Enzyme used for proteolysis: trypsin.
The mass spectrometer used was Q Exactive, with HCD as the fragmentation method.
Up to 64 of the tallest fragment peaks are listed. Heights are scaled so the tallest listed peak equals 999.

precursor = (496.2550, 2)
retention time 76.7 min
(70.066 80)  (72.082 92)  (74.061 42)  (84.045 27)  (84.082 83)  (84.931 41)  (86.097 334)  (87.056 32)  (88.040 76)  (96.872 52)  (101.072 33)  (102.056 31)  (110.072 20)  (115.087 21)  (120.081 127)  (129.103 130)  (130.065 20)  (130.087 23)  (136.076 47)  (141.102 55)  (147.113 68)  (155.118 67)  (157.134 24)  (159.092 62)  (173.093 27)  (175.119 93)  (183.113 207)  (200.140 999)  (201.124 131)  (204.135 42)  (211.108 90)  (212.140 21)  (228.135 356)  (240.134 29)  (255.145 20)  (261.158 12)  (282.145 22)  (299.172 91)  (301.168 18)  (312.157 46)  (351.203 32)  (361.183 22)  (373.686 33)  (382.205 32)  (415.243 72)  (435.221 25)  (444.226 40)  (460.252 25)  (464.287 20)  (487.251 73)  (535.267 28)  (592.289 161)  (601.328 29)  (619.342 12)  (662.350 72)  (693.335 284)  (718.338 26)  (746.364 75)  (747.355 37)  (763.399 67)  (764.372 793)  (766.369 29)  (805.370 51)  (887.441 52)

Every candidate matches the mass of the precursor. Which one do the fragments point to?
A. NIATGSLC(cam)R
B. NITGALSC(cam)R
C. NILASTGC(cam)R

NIATGSLC(cam)R, candidate A.

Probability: 99%
Annotation: immonium T (74.061), immonium L/I (86.097), a(1) (87.056), internal AT (173.093), y(1) (175.119), internal SL-H2O (183.113), a(2) (200.140), internal SL (201.124), b(2)-NH3 (211.108), b(2) (228.135), b(3)-NH3 (282.145), b(3) (299.172), y(7)-H2O++ (373.686), b(4)-H2O (382.205), precursor-H2O++ (487.251), y(4) (535.267), y(5) (592.289), y(6) (693.335), y(7)-H2O (746.364), y(7) (764.372)